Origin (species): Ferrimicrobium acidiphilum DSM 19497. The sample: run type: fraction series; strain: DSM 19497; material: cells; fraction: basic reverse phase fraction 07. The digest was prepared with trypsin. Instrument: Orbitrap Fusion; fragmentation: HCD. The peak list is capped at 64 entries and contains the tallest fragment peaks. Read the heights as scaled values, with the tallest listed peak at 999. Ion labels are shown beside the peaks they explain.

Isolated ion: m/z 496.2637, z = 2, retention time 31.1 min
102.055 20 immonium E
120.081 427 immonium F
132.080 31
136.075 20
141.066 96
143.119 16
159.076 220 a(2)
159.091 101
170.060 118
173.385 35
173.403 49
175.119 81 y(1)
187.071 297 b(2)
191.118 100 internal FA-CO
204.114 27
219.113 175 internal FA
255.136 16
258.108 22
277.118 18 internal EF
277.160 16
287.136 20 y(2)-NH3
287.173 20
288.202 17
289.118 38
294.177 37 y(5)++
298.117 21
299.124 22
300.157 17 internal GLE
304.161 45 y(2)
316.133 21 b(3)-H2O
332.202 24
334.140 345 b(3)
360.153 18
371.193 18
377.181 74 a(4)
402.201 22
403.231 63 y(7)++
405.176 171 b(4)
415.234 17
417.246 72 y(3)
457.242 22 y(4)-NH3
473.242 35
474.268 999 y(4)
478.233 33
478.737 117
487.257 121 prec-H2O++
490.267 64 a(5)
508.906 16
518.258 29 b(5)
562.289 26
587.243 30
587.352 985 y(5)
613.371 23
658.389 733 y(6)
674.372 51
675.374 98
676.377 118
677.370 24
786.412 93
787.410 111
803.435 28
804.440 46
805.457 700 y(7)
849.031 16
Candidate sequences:
1. GEFALGLER	0.99
PTMs: none
Formula: C44H70N12O14
Theoretical neutral mass: 990.5134 Da
Precursor mass error: -0.6 ppm
Explained intensity: 78%
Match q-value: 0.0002
Protein: NADH-quinone oxidoreductase subunit 1 (nqo1, A0A0D8FWY3)
Protein positions: 123-131
Neutral mass: 990.513 Da
Stretches of unproven order: G1-E2